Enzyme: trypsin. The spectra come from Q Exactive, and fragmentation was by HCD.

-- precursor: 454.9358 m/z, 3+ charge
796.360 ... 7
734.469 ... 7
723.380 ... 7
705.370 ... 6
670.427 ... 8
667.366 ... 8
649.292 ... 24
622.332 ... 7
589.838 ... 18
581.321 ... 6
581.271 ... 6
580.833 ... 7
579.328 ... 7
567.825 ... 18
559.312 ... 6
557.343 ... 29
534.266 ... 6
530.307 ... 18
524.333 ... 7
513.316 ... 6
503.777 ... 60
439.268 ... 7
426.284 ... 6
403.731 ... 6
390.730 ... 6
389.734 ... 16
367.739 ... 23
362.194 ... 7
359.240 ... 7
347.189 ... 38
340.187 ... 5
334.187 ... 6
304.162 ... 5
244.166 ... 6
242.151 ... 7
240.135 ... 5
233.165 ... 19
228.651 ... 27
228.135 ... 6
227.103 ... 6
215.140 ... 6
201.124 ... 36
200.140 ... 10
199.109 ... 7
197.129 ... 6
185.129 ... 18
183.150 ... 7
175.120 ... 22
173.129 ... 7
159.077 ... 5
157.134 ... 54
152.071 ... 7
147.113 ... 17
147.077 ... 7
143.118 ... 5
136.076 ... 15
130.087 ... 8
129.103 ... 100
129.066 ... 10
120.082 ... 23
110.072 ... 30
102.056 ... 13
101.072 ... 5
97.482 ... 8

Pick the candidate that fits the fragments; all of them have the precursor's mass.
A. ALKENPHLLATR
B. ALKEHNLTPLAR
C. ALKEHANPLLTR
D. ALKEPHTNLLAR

Selected: B, ALKEHNLTPLAR.

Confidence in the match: 99%
Assignments: 102.056 imm E, 110.072 imm H, 157.134 a2, 175.120 y1, 185.129 b2, 228.651 y4^2+, 347.189 b6^2+, 359.240 y3, 403.731 b7^2+, 439.268 y4-NH3, 557.343 y5, 579.328 b5, 580.833 y10-H2O^2+, 581.321 y10-NH3^2+, 589.838 y10^2+, 670.427 y6